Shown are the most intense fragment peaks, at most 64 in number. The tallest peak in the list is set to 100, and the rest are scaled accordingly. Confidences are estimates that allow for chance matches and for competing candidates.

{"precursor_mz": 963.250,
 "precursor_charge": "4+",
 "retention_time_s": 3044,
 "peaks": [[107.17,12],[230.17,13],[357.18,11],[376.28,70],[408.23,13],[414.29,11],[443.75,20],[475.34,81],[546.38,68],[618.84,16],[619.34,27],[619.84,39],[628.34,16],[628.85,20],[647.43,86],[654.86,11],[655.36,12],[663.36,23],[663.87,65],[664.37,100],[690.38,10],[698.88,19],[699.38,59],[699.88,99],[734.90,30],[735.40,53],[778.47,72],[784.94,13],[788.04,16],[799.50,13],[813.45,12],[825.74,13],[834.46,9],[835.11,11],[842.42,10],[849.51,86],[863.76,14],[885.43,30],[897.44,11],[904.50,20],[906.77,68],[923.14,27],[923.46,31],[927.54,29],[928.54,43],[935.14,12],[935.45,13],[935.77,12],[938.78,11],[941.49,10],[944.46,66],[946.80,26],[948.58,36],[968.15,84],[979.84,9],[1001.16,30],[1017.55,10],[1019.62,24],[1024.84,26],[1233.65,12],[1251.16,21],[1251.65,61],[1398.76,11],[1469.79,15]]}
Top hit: (+229.16)-GQDM(+15.99)ETEAHQNK(+229.16)LEEM(+15.99)INELAVAMTAVK(+229.16) (90%)
Modifications: a TMT 6/10/11-plex tag on the N-terminus, oxidation on M4, a TMT 6/10/11-plex tag on K12, oxidation on M16 and a TMT 6/10/11-plex tag on K28; Explained intensity: 44%; Cleavages seen: 12 of 27; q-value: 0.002; Observed mass: 3848.971 Da
Peak labels:
| m/z | ion |
|---|---|
| 376.28 | y1 |
| 475.34 | y2 |
| 546.38 | y3 |
| 647.43 | y4 |
| 778.47 | y5 |
| 849.51 | y6 |
| 948.58 | y7 |
| 1019.62 | y8 |
| 788.04 | b16^3+ |
| 825.74 | b17^3+ |
| 863.76 | b18^3+ |
| 906.77 | b19^3+ |
| 944.46 | b20^3+ |
| 968.15 | b21^3+ |
| 1001.16 | b22^3+ |
| 1024.84 | b23^3+ |
| 1398.76 | y21-H2O^2+ |
| 357.18 | int. INE |
| 230.17 | tag ion |

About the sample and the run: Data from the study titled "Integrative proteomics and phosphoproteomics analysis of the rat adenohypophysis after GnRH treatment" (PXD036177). Organism(s): Rattus norvegicus. Experimental condition: material: adenohypophysis; multiplexed conditions: negative control and GnRH (gonadorelin) treated. Digestion enzyme: trypsin. Instrument: Q Exactive HF; fragmentation: HCD.